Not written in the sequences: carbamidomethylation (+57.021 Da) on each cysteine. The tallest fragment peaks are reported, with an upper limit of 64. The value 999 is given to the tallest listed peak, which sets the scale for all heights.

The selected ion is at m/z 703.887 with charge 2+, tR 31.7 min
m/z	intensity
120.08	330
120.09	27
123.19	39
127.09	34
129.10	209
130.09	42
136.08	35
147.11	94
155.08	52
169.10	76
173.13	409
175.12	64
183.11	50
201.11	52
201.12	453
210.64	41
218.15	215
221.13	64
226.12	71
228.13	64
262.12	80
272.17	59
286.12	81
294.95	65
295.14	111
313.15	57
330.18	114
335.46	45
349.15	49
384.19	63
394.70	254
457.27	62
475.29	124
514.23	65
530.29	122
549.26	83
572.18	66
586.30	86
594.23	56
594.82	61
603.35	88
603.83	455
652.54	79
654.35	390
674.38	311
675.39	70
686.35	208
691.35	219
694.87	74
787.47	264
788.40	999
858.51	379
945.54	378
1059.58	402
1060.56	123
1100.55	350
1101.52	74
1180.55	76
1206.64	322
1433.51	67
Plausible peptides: {"VTFNSALAQKEAK": "99%"}
Calculated monoisotopic mass: 1405.7565 Da | Share of listed intensity explained: 56% | Bond coverage: 11 of 12 | Source protein: Integral membrane protein 2B (ITM2B, Q9Y287) | Location: 4-16 | Protein's organism: Homo sapiens | Measured neutral mass: 1405.759 Da | Residues the ladder does not order: K10-E11
Annotated peaks:
F immonium: 120.08
y_1-H2O: 129.10
y_1-NH3: 130.09
y_1: 147.11
a_2: 173.13
b_2-H2O: 183.11
b_2: 201.12
y_2: 218.15
internal FN: 262.12
b_3-H2O: 330.18
internal FNS: 349.15
y_4-H2O: 457.27
y_4: 475.29
y_10²⁺: 530.29
b_5: 549.26
b_11-H2O²⁺: 586.30
y_11-H2O²⁺: 594.82
y_5: 603.35
y_11²⁺: 603.83
y_12²⁺: 654.35
y_6: 674.38
precursor-H2O²⁺: 694.87
y_7: 787.47
y_9: 945.54
y_10: 1059.58
y_11: 1206.64

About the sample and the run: The analysed material came from Homo sapiens. Cleaved with trypsin. These are HCD spectra.